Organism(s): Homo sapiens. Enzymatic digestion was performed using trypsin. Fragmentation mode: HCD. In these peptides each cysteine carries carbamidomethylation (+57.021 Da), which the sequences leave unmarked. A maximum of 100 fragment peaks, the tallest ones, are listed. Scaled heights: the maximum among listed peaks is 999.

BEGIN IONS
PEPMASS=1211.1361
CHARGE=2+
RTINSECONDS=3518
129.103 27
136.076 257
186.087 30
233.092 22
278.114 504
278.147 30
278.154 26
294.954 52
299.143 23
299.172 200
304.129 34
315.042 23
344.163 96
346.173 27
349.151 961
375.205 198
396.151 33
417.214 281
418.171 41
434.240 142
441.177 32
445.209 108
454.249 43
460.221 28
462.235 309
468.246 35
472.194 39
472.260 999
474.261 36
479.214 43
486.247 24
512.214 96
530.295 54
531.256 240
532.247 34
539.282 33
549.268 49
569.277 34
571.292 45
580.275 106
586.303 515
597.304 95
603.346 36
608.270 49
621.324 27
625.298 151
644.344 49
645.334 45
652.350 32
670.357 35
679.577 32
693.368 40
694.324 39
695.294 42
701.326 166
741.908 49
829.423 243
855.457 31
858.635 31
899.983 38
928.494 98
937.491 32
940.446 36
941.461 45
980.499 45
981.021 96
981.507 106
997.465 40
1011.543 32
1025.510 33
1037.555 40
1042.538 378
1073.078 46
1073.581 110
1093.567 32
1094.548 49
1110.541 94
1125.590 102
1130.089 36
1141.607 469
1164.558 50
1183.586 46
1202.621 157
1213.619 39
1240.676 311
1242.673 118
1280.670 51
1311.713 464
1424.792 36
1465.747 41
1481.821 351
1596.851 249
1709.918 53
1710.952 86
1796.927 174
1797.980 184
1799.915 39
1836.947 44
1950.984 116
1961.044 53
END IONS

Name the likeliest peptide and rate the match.
YNALYSLDGLAVVNVKDNPPMK (99%)

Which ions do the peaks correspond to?
278.154 -> y2 | 375.205 -> y3 | 472.260 -> y4 | 586.303 -> y5 | 701.326 -> y6 | 829.423 -> y7 | 928.494 -> y8 | 1042.538 -> y9 | 1141.607 -> y10 | 1240.676 -> y11 | 1311.713 -> y12 | 1424.792 -> y13 | 1481.821 -> y14 | 1596.851 -> y15 | 1709.918 -> y16 | 855.457 -> y16^2+ | 278.114 -> b2 | 349.151 -> b3 | 462.235 -> b4 | 625.298 -> b5 | 940.446 -> b8 | 997.465 -> b9 | 1110.541 -> b10 | 1280.670 -> b12 | 129.103 -> y1-H2O | 454.249 -> y4-H2O | 569.277 -> y5-NH3 | 1025.510 -> y9-NH3 | 445.209 -> b4-NH3 | 608.270 -> b5-NH3 | 694.324 -> b6-H2O | 695.294 -> b6-NH3 | 1164.558 -> b11-NH3 | 434.240 -> a4 | 597.304 -> a5 | 1202.621 -> parent-NH3^2+ | 186.087 -> internal NA | 299.172 -> internal NAL | 479.214 -> internal YSLD | 136.076 -> imm. Y

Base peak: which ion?
m/z 472.260 is labelled y4, which refers to the last 4 residues (PPMK), charge 1+.